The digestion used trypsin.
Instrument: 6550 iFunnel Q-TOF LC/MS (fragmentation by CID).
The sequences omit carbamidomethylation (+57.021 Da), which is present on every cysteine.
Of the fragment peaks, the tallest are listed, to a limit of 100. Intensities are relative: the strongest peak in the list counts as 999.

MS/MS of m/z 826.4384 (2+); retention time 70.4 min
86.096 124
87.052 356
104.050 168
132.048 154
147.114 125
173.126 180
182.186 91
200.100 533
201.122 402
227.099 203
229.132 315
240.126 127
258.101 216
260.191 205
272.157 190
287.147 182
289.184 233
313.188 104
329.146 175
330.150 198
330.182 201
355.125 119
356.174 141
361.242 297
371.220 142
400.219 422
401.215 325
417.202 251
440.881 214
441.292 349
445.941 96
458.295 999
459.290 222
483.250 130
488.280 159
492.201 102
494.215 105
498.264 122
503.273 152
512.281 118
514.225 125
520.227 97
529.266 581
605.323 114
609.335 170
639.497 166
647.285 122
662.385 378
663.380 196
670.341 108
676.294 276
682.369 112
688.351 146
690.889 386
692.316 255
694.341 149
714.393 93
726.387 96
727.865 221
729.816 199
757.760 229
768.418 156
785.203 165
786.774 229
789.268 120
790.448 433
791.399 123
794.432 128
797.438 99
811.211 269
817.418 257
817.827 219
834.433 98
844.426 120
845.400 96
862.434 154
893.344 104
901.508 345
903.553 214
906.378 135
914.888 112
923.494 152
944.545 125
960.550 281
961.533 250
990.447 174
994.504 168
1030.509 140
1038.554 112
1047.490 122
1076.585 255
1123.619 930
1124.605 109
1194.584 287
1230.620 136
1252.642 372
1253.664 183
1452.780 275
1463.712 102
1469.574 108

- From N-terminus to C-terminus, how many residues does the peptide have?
  Residues: 15.

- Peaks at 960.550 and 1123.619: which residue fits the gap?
  The peaks are 163.069 apart, matching tyrosine (Y) with residue mass 163.063.

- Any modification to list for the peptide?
  No, nothing to report.

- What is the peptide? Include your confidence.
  {"SLAQEYGIQGFPTIK": "99%"}

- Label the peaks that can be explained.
  - 86.096: imm. L/I
- 147.114: y1
- 173.126: a2
- 201.122: b2
- 272.157: b3
- 313.188: LAQ internal
- 329.146: AQE internal
- 361.242: y3
- 400.219: b4
- 458.295: y4
- 529.266: b5
- 662.385: y6
- 692.316: b6
- 726.387: y13++
- 790.448: y7
- 817.418: p-H2O++
- 834.433: a8
- 844.426: b8-H2O
- 845.400: b8-NH3
- 862.434: b8
- 960.550: y9
- 1123.619: y10
- 1194.584: b11
- 1252.642: y11

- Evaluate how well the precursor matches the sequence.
  Calculated m/z: 826.4381; error: +0.3 ppm.

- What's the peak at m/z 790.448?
  m/z 790.448 is y7: the last 7 residues (QGFPTIK), charge 1+.